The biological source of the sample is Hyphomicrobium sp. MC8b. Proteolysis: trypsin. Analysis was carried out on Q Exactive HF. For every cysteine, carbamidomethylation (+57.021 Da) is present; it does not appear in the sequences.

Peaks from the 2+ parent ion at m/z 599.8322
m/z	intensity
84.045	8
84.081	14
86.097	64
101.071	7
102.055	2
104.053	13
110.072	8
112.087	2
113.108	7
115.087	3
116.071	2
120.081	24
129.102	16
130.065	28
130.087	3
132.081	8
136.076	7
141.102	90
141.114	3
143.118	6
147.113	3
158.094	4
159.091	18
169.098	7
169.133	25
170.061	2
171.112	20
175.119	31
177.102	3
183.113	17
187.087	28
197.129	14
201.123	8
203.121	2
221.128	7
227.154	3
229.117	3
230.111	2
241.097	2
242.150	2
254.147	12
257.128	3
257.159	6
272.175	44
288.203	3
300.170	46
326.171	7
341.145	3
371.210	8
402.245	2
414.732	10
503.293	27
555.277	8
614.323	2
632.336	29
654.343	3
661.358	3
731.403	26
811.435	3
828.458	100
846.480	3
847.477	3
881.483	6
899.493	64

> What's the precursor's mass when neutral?
1197.650 Da, where the mass equals 2 times (m/z − 1.00728).

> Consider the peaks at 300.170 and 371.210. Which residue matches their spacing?
A gap of 71.040 fits alanine (A), residue mass 71.037.

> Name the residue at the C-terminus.
It is arginine (R).

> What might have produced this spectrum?
LWAPVETQVR (prob. 0.99)

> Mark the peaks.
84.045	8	imm E-H2O
84.081	14	unknown
86.097	64	imm L/I
101.071	7	imm Q
102.055	2	imm E
104.053	13	unknown
110.072	8	unknown
112.087	2	imm R-NH3
113.108	7	unknown
115.087	3	unknown
116.071	2	unknown
120.081	24	unknown
129.102	16	unknown
130.065	28	unknown
130.087	3	unknown
132.081	8	unknown
136.076	7	unknown
141.102	90	internal-AP-CO
141.114	3	unknown
143.118	6	unknown
147.113	3	unknown
158.094	4	y_1-NH3
159.091	18	imm W
169.098	7	internal-AP
169.133	25	internal-PV-CO
170.061	2	unknown
171.112	20	unknown
175.119	31	y_1
177.102	3	unknown
183.113	17	unknown
187.087	28	unknown
197.129	14	internal-PV
201.123	8	internal-VE-CO
203.121	2	unknown
221.128	7	unknown
227.154	3	unknown
229.117	3	internal-VE
230.111	2	internal-TQ
241.097	2	unknown
242.150	2	unknown
254.147	12	unknown
257.128	3	unknown
257.159	6	y_2-NH3
272.175	44	a_2
288.203	3	unknown
300.170	46	b_2
326.171	7	internal-PVE
341.145	3	unknown
371.210	8	b_3
402.245	2	y_3
414.732	10	y_7 2+
503.293	27	y_4
555.277	8	internal-PVETQ
614.323	2	y_5-H2O
632.336	29	y_5
654.343	3	internal-PVETQV
661.358	3	unknown
731.403	26	y_6
811.435	3	y_7-NH3
828.458	100	y_7
846.480	3	unknown
847.477	3	unknown
881.483	6	y_8-H2O
899.493	64	y_8